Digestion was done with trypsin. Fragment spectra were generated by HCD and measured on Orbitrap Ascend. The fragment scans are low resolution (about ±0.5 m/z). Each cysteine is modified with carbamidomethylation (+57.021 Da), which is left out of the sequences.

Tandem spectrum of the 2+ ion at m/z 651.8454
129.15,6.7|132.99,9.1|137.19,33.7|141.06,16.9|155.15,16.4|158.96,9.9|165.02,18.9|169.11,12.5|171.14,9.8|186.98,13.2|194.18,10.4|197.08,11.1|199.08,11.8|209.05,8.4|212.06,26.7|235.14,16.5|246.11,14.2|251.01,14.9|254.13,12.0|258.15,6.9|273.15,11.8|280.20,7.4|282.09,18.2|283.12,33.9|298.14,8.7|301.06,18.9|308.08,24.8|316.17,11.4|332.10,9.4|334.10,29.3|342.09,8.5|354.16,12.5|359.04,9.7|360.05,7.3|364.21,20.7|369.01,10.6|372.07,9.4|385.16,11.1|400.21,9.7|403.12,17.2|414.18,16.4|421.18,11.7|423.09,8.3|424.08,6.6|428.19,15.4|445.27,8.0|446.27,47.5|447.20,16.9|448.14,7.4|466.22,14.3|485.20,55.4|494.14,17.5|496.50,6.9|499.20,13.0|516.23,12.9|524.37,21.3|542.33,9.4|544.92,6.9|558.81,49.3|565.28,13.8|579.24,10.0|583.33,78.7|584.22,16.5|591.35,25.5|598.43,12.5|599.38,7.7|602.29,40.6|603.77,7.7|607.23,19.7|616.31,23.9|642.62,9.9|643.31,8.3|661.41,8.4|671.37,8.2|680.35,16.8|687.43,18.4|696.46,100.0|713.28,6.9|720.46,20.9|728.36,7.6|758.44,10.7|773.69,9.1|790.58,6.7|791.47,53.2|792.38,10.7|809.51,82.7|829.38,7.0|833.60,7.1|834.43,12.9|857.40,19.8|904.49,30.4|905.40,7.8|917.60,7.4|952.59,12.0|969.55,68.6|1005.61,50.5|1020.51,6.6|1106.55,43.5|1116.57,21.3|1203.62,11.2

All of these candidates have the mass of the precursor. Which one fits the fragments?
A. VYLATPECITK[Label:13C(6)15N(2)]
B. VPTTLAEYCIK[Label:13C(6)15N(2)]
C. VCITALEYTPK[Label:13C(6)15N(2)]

The peptide is VPTTLAEYCIK[Label:13C(6)15N(2)] (B). Matched b and y ions: 5 for A, 13 for B and 8 for C.

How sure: 99%
Fragment matches:
- y1-18, 137.19
- y1, 155.15
- a2, 169.11
- b2, 197.08
- b3-18, 280.20
- b3, 298.14
- y3, 428.19
- y9-18^2+, 544.92
- b6-18, 565.28
- b6, 583.33
- b6 iso1, 584.22
- y4, 591.35
- y10^2+, 602.29
- y5, 720.46
- y6, 791.47
- y6 iso1, 792.38
- b8-18, 857.40
- y7, 904.49
- y7 iso1, 905.40
- y8, 1005.61
- y9, 1106.55
- y10, 1203.62